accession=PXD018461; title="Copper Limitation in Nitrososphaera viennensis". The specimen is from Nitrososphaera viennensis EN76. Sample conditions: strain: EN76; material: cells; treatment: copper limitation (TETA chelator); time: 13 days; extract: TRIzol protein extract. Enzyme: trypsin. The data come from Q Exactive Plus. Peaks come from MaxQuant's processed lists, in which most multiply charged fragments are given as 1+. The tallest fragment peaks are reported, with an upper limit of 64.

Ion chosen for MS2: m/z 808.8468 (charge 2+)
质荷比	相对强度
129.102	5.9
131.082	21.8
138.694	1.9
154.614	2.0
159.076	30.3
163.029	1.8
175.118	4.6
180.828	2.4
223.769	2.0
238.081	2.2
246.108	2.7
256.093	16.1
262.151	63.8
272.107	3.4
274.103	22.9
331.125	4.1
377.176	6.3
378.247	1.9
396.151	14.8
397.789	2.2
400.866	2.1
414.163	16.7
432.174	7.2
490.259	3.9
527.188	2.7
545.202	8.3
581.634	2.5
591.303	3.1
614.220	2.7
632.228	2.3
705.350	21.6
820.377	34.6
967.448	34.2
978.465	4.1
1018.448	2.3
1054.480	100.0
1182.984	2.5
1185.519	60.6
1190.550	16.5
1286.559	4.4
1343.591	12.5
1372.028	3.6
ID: SADGTMSFDNTLDSR
Reliability: 99%
Mods: none
Chemical formula: C64H101N19O28S
Bond coverage: 13 of 14
Protein match: A-type ATP synthase subunit E (atpE, A0A060HIZ5)
Organism: Nitrososphaera viennensis
Order not shown by the fragments: S1-A2
Fragment matches:
* 175.118 = y1 +R
* 262.151 = y2 +S
* 377.176 = y3 +D
* 490.259 = y4 +L
* 591.303 = y5 +T
* 705.350 = y6 +N
* 820.377 = y7 +D
* 967.448 = y8 +F
* 1054.480 = y9 +S
* 1185.519 = y10 +M
* 1286.559 = y11 +T
* 1343.591 = y12 +G
* 159.076 = b2 +SA
* 274.103 = b3 +D
* 331.125 = b4 +G
* 432.174 = b5 +T
* 256.093 = b3-18
* 414.163 = b5-18
* 545.202 = b6-18
* 632.228 = b7-18
* 131.082 = a2
* 246.108 = a3